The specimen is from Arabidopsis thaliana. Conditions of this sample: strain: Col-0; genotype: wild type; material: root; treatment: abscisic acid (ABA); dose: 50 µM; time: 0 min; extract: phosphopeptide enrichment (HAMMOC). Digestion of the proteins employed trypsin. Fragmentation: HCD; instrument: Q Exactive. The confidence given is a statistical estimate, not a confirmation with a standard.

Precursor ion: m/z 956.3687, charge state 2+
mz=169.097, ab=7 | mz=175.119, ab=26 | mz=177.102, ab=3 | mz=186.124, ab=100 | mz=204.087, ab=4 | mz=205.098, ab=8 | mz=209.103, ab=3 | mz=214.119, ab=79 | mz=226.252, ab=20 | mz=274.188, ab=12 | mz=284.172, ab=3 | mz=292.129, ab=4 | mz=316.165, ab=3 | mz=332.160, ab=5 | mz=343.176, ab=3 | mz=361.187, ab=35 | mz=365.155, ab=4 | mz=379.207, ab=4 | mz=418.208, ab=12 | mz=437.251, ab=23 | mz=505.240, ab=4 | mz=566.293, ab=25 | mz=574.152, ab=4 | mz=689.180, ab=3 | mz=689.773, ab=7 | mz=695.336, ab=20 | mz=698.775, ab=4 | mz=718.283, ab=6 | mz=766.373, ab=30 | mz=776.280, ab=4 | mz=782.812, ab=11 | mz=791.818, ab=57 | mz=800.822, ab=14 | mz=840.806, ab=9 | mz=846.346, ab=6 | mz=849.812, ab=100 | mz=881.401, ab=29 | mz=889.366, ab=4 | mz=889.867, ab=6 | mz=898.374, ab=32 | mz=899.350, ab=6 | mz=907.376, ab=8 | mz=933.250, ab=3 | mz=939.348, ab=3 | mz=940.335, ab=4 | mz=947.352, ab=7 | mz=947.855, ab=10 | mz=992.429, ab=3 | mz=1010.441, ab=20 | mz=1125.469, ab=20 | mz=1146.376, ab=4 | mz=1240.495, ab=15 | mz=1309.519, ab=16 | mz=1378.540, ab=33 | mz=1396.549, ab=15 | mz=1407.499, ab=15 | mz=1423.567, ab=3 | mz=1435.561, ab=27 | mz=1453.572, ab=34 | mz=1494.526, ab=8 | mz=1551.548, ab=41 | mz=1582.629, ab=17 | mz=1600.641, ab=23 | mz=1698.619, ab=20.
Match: NVFGSS[Phospho]DDEDAEEYVR (prob. 0.99)
Mods: phosphorylation on S6 | Chemical formula: C76H111N20O36P | Mass error: +1.1 ppm | Intensity explained: 73% | Backbone bonds with an ion: 15 of 15 | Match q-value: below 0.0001
Identified fragments: 175.119 is y1; 177.102 is internal FG-CO; 186.124 is a2; 205.098 is internal FG; 214.119 is b2; 274.188 is y2; 292.129 is internal FGS; 343.176 is b3-H2O; 361.187 is b3; 418.208 is b4; 437.251 is y3; 505.240 is b5; 566.293 is y4; 695.336 is y5; 698.775 is y12-H3PO4++; 766.373 is y6; 776.280 is y13++; 800.822 is y14-H3PO4++; 840.806 is y14-H2O++; 849.812 is y14++; 881.401 is y7; 899.350 is y15++; 907.376 is p-H3PO4++; 947.855 is p-NH3++; 992.429 is y8-H2O; 1010.441 is y8; 1125.469 is y9; 1240.495 is y10; 1309.519 is y11-H3PO4; 1396.549 is y12-H3PO4; 1407.499 is y11; 1453.572 is y13-H3PO4; 1494.526 is y12; 1551.548 is y13; 1600.641 is y14-H3PO4; 1698.619 is y14